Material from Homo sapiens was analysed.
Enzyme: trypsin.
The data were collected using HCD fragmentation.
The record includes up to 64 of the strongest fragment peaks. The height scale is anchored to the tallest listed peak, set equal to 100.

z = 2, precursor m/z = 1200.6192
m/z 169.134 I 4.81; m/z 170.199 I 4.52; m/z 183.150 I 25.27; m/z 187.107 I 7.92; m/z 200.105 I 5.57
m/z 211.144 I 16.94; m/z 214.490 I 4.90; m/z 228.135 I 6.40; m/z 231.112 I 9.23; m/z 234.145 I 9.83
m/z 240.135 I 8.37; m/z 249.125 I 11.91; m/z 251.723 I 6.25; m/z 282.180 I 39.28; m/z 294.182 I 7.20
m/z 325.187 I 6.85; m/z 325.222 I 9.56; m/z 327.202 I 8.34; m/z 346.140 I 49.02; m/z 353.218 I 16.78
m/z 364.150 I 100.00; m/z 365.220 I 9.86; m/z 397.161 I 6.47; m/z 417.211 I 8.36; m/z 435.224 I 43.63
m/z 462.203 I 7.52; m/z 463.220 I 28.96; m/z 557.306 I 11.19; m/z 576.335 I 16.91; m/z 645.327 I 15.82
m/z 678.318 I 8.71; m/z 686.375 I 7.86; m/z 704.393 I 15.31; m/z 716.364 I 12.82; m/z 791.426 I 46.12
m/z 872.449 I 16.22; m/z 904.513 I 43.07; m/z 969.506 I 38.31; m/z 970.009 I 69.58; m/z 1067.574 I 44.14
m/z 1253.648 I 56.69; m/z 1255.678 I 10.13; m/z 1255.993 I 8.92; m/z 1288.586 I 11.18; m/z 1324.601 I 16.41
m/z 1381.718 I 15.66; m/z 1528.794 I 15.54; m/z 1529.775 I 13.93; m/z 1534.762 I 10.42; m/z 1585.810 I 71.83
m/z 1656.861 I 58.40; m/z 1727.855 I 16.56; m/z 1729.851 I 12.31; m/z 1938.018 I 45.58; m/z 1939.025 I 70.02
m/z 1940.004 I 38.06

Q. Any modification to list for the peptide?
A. Modifications to report: none.

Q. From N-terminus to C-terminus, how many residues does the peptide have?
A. The peptide has 21 residues.

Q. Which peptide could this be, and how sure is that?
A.
1. FTDVPLAAGFQWYLSQTQLSK, near certain, 99%

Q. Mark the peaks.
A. 183.150 int. PL-CO | 200.105 int. AAG | 211.144 int. PL | 231.112 b2-H2O | 234.145 y2 | 249.125 b2 | 282.180 int. PLA | 346.140 b3-H2O | 353.218 int. PLAA | 364.150 b3 | 435.224 a4 | 463.220 b4 | 557.306 int. PLAAGF | 576.335 y5 | 686.375 y6-H2O | 704.393 y6 | 791.426 y7 | 872.449 b9 | 904.513 y8 | 969.506 y17^2+ | 970.009 y17^2+ iso1 | 1067.574 y9 | 1253.648 y10 | 1381.718 y11 | 1528.794 y12 | 1585.810 y13 | 1656.861 y14 | 1727.855 y15 | 1938.018 y17 | 1939.025 y17 iso1

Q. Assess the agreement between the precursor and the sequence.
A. The calculated m/z equals 1200.6154; accordingly, the error equals +3.2 ppm.

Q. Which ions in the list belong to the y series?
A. y2, y5, y6, y7, y8, y9, y10, y11, y12, y13, y14, y15 and y17.

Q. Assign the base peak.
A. The ion b3 gives the peak at m/z 364.150; it corresponds to the first 3 residues (FTD), charge 1+.

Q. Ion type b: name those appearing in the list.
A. b2, b3, b4 and b9.